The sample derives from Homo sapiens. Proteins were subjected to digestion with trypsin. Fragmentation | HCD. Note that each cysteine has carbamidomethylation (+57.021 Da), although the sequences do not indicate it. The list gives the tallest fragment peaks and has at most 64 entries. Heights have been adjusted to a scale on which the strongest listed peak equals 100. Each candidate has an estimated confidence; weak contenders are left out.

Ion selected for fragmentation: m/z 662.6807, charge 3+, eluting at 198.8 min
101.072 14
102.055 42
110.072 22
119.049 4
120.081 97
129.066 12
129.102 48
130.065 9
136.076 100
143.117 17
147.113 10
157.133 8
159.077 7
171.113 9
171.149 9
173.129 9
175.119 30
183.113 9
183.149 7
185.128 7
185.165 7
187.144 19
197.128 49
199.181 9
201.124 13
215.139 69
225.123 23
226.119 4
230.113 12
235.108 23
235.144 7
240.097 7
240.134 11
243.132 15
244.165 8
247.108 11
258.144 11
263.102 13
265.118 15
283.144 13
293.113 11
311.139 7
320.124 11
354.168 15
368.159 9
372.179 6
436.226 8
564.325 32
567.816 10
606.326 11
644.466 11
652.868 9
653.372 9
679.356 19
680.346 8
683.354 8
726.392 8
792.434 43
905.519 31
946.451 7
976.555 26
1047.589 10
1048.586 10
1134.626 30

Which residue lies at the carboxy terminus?
Arginine, R.

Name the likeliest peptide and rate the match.
ELEYFGLSAAILDKNFR [confident]

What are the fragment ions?
a(1) (102.055) | F immonium (120.081) | Y immonium (136.076) | int. GL-28 (143.117) | int. AI-28 (157.133) | int. SA (159.077) | int. GL (171.113) | int. LS-28 (173.129) | y(1) (175.119) | int. LS-18 (183.113) | int. AI (185.128) | int. LS (201.124) | a(2) (215.139) | b(2)-18 (225.123) | int. SAA (230.113) | int. GLS-18 (240.134) | b(2) (243.132) | int. GLS (258.144) | int. EY-28 (265.118) | int. YF-28 (283.144) | int. EY (293.113) | int. YF (311.139) | b(3)-18 (354.168) | int. YFG (368.159) | b(3) (372.179) | y(3) (436.226) | y(4) (564.325) | y(10)(2+) (567.816) | y(12)(2+) (652.868) | y(12)(2+) M+1 (653.372) | y(5) (679.356) | y(6) (792.434) | y(7) (905.519) | y(8) (976.555) | y(9) (1047.589) | y(9) M+1 (1048.586) | y(10) (1134.626)

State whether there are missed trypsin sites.
Missed sites: 1, after K14.

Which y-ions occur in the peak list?
y1, y3, y4, y5, y6, y7, y8, y9, y10 and y12.

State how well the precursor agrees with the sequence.
Theory gives m/z 662.6826; the error is then -2.8 ppm.

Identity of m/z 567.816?
Assignment for m/z 567.816: y(10)(2+), i.e. the last 10 residues (SAAILDKNFR), charge 2+.